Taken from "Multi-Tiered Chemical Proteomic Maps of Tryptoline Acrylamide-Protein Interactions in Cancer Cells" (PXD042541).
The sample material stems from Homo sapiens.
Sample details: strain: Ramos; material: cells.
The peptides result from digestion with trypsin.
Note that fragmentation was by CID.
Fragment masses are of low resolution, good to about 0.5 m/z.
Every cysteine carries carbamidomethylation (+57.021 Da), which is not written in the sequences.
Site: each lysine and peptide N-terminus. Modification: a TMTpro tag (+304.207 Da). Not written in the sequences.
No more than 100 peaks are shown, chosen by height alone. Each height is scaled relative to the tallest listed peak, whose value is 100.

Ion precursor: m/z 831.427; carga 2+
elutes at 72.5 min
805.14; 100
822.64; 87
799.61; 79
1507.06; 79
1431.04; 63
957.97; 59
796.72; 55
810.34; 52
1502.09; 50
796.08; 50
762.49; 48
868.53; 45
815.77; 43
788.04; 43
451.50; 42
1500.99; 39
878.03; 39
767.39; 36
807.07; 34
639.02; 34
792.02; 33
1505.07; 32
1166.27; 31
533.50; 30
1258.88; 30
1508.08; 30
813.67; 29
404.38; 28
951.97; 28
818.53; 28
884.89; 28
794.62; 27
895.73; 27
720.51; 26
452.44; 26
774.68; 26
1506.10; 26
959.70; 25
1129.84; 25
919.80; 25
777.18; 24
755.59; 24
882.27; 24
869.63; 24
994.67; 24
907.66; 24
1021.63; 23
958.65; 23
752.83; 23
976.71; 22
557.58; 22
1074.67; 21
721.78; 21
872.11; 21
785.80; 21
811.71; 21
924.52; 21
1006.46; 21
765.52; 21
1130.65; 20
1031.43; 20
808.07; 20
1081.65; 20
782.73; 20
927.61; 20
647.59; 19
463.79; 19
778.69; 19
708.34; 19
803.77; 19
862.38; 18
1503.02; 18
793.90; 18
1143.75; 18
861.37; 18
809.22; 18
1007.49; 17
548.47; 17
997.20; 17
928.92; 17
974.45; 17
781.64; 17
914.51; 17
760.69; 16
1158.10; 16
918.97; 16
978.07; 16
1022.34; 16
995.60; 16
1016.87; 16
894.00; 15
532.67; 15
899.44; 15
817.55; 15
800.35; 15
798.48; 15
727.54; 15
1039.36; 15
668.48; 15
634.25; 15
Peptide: VENFTVSFSDGR
Estimated confidence: 0.99
Molecular formula: C67[13C]7H113N17[15N]2O24
Calculated monoisotopic mass: 1660.8381 Da
Cleavages seen: 8 of 11
Protein: Abnormal spindle-like microcephaly-associated protein (ASPM, Q8IZT6)
Species: Homo sapiens
Neutral mass: 1660.839 Da
Residues whose order the peaks leave open: F8-D10, G11-R12
Labelled peaks: y6 at 668.48, y7 at 767.39, y8 at 868.53, y10 at 1129.84, y11 at 1258.88, b1 at 404.38, b2 at 533.50, b3 at 647.59, b4 at 794.62, b5 at 895.73, b6 at 994.67, b7 at 1081.65, b10 at 1431.04, b6-H2O at 976.71, parent-H2O^2 at 822.64, y8 iso1 at 869.63, b6 iso1 at 995.60, y10 iso1 at 1130.65